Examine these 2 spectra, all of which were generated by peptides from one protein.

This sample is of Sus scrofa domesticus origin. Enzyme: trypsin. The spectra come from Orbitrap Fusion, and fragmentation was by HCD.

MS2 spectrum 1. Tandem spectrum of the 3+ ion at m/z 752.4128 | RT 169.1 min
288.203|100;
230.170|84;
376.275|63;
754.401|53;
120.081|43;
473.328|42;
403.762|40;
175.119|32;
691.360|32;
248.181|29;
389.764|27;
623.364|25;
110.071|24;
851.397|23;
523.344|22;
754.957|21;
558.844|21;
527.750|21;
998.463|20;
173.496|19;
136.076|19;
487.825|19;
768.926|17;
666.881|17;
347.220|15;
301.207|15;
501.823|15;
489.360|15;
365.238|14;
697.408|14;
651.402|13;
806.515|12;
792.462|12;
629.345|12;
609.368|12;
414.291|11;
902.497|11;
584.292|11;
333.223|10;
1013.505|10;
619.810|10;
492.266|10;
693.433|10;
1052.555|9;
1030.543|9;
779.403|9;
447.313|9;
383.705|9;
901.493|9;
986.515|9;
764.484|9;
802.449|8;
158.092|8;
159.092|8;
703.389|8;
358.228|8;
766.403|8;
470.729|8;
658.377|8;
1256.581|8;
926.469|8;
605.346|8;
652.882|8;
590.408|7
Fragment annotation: y1 = 376.275; y2 = 523.344; y3 = 651.402; y4 = 764.484; b1 = 358.228; b4 = 691.360; b6 = 901.493; Imm-F = 120.081; Imm-Y = 136.076; whole tag = 230.170
Match: (tmt)-QFGEPLANNQYLQFK(tmt)
Probability: 99%

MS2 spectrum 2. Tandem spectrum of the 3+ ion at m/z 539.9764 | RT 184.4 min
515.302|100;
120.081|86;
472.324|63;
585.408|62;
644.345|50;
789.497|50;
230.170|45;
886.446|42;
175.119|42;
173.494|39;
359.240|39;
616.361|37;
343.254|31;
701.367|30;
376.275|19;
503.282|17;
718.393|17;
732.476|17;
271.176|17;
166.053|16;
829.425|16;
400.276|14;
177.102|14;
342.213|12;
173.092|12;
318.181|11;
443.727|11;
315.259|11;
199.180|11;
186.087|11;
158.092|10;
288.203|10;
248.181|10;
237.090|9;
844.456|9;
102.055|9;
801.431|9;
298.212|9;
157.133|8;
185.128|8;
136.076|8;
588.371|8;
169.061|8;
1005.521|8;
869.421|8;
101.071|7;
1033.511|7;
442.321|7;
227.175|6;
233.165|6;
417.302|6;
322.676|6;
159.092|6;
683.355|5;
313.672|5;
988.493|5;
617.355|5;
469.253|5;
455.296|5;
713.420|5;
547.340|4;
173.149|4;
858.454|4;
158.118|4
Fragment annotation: y1 = 175.119; y2 = 288.203; y3 = 359.240; y4 = 472.324; y5 = 585.408; y6 = 732.476; y7 = 789.497; b1 = 343.254; b2 = 400.276; b3 = 515.302; b4 = 644.345; b5 = 701.367; b6 = 829.425; b7 = 886.446; b8 = 1033.511; y1-NH3 = 158.092; y2-NH3 = 271.176; y3-NH3 = 342.213; y4-NH3 = 455.296; b5-H2O = 683.355; b7-NH3 = 869.421; a1 = 315.259; a6 = 801.431; a7 = 858.454; a8 = 1005.521; internal IA-CO = 157.133; internal IA = 185.128; internal GQ = 186.087; internal LI-CO = 199.180; internal LI = 227.175; internal LIA = 298.212; internal GFL = 318.181; Imm-Q = 101.071; Imm-E = 102.055; Imm-F = 120.081; whole tag = 230.170
Match: (tmt)-IGDEGQGFLIALR
Probability: 99%

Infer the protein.
Isobutyryl-CoA dehydrogenase, mitochondrial (ACAD8, A0A8D1AWR9).

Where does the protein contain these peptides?
IGDEGQGFLIALR (259-271), QFGEPLANNQYLQFK (304-318).

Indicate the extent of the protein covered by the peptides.
The covered part amounts to 28 of 500 residues (6%).